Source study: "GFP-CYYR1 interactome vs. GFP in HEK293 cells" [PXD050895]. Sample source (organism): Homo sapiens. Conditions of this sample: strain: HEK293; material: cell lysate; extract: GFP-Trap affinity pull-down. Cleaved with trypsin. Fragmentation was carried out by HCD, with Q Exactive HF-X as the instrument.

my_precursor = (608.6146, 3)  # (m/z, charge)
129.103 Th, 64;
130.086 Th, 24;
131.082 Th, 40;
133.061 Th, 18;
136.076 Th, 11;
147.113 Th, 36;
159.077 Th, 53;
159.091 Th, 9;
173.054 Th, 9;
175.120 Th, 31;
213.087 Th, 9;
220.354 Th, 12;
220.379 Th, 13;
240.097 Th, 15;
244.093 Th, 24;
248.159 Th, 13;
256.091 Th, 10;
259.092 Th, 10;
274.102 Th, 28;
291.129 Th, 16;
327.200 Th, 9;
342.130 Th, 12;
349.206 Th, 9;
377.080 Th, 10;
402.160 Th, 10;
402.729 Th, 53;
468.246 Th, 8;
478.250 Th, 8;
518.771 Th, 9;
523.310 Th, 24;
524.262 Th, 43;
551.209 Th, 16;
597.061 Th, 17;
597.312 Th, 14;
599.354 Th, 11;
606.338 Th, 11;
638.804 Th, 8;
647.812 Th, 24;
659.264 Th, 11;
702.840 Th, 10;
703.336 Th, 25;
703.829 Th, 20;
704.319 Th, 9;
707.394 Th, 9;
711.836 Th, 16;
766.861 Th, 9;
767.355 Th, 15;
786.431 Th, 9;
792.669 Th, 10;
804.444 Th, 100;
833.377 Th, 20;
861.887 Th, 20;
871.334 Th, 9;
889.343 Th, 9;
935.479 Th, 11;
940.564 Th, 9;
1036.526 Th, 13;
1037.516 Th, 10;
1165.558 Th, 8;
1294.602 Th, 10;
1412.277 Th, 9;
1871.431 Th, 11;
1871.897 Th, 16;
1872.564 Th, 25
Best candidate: TGDQQEETMPTKETTK
Chance of being right: 0.99
Mods: none | Formula: C73H122N20O32S | Theoretical neutral mass: 1822.8255 Da | Cleavages seen: 15 of 15 | Protein match: Mitotic checkpoint serine/threonine-protein kinase BUB1 beta (BUB1B, O60566) | Residues: 464-479 | Organism: Homo sapiens | Order not shown by the fragments: none
Peak assignments:
ion	m/z
y1-H2O	129.103
y1-NH3	130.086
a2	131.082
y1	147.113
b2	159.077
int. GD	173.054
int. DQ	244.093
y2	248.159
b3-H2O	256.091
int. EE	259.092
b3	274.102
int. PTK	327.200
y3	349.206
b4	402.160
y7^2	402.729
y8^2	468.246
y4	478.250
y9^2	518.771
y5	606.338
y11-H2O^2	638.804
y11^2	647.812
b6	659.264
y12-H2O^2	702.840
y12-NH3^2	703.336
y6	707.394
y12^2	711.836
y13-H2O^2	766.861
y13-NH3^2	767.355
y7-H2O	786.431
y7	804.444
y14^2	833.377
y15^2	861.887
b8-H2O	871.334
b8	889.343
y8	935.479
y9	1036.526
y10	1165.558
y11	1294.602